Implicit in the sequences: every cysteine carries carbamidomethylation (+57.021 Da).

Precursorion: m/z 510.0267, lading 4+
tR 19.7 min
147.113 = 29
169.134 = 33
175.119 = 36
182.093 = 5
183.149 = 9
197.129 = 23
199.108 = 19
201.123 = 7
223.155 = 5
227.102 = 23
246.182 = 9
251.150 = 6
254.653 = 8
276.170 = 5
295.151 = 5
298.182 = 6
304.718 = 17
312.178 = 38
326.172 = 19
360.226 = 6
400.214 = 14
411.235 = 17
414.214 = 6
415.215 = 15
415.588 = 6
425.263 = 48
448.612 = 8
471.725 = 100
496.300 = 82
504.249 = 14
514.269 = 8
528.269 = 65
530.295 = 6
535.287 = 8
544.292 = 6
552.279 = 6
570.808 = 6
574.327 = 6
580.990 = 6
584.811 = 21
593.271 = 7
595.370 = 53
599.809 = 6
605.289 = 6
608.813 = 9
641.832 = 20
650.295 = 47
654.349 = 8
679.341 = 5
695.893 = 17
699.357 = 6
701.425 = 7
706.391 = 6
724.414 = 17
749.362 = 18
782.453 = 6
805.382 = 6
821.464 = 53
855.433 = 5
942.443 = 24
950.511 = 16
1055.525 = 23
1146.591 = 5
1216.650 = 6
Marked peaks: 175.12 = y1, 295.15 = y2-NH3, 298.18 = y5++, 312.18 = y2, 326.17 = internal PVE, 411.24 = y7++, 425.26 = y3, 496.30 = y4, 504.25 = b4, 535.29 = b10-H2O++, 544.29 = b10++, 595.37 = y5, 599.81 = b11-H2O++, 605.29 = b5, 608.81 = b11++, 706.39 = y6-H2O, 724.41 = y6, 821.46 = y7, 950.51 = y8
Call: [Acetyl]-AFKDTGKTPVEPEVAIHR 99%
PTMs: acetylation on the N-terminus
Cleavages seen: 10 of 17
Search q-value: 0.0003
Protein match: Small ribosomal subunit protein uS10 (RPS20, P60866)
Location: 2-19
Species: Homo sapiens
Order not shown by the fragments: A1-D4, G6-V10

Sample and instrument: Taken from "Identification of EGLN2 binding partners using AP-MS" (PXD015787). Organism(s): Homo sapiens. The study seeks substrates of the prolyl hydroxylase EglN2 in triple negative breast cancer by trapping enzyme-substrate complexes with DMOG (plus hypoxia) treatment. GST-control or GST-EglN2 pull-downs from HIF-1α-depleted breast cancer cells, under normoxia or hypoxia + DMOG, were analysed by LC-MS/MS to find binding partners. The sample: material: cell lysate GST pull-down; extract: GST affinity purification, tryptic peptides. Proteins were cut into peptides with trypsin. The instrument in this experiment was Q Exactive; ions were fragmented by HCD.